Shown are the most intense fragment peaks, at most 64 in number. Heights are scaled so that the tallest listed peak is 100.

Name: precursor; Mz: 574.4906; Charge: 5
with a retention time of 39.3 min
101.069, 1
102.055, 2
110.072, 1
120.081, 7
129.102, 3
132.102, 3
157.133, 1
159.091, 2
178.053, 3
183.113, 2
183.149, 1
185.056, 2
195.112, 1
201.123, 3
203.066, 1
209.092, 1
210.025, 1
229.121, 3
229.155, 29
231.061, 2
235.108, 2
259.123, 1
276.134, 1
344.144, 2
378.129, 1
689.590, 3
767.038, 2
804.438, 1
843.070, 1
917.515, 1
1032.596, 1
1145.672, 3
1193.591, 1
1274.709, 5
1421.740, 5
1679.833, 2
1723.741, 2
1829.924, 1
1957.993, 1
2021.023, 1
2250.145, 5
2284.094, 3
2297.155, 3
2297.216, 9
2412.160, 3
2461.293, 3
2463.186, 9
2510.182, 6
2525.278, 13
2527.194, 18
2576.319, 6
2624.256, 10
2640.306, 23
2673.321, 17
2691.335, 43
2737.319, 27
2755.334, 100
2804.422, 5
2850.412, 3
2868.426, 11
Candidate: LDDFQKKWQEEM[Oxidation]ELYRQKVEPL [0.99]
Error: +0.1 ppm
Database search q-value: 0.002
Neutral mass: 2867.417 Da
Residues the ladder does not order: F4-Q5, K6-Q9, Y15-Q17, V19-E20
Annotated peaks: [(102.055, "imm(E)"), (120.081, "imm(F)"), (132.102, "y1"), (159.091, "imm(W)"), (201.123, "a2"), (203.066, "int DD-CO"), (229.121, "b2"), (229.155, "y2"), (231.061, "int DD"), (276.134, "int FQ"), (344.144, "b3"), (378.129, "int DDF"), (1032.596, "y8"), (1145.672, "y9"), (1274.709, "y10"), (1421.740, "y11"), (1679.833, "y13"), (1723.741, "b13"), (2250.145, "y17"), (2284.094, "b17"), (2412.160, "b18"), (2461.293, "y19-CH4SO"), (2525.278, "y19"), (2576.319, "y20-CH4SO"), (2640.306, "b20"), (2673.321, "b21-CH4SO"), (2691.335, "y21-CH4SO"), (2737.319, "b21"), (2755.334, "y21"), (2868.426, "precursor")]

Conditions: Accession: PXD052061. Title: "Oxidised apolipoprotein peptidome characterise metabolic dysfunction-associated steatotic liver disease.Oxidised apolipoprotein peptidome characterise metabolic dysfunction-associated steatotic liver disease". Sample source (organism): Homo sapiens. Sample conditions: material: serum. There was no protease digestion in this experiment. The peptides were measured on Q Exactive.